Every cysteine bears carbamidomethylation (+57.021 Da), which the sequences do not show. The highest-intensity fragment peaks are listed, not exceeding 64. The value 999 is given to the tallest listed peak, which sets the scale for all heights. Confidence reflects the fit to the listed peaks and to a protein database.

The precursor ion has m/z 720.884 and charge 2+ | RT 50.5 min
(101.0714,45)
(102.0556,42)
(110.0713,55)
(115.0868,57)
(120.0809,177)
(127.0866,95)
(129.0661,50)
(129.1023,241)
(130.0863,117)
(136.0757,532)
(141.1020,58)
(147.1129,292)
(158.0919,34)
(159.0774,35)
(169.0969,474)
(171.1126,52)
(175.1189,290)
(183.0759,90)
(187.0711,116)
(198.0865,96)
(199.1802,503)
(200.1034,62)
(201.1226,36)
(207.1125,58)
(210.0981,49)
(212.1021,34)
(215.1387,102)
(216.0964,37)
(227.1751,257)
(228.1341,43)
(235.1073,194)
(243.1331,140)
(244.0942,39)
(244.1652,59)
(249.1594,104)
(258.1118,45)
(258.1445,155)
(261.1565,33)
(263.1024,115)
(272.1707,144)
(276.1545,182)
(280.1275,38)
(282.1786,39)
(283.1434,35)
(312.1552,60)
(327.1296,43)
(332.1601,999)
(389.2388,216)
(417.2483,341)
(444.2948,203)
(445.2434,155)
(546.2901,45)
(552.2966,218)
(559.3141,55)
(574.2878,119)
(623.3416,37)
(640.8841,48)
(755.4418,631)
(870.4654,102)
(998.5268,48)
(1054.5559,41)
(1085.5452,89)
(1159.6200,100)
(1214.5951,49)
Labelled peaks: y1 175.1189 | y4 444.2948 | y5 559.3141 | y7 755.4418 | y8 870.4654 | y9 998.5268 | y10 1085.5452 | y11 1214.5951 | b2 227.1751 | y1-NH3 158.0919 | a2 199.1802 | int DPV 312.1552 | immonium Q 101.0714 | immonium E 102.0556
Candidate peptides:
1. LLESQDPVDVVAR (prob. 90%)
Modifications: none | Theoretical neutral mass: 1439.7620 Da | Intensity explained: 27% | Bond coverage: 8 of 12 | Protein match: RNA helicase (PHATRDRAFT_27821, B7G0R3) | Position in protein: 601-613 | Taxon: Phaeodactylum tricornutum | Neutral mass: 1439.753 Da

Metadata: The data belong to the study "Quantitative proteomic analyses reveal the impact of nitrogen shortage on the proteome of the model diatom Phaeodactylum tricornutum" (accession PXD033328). Sample species: Phaeodactylum tricornutum. Protease: trypsin. Peptides were fragmented with HCD and the spectra were recorded on Q Exactive HF.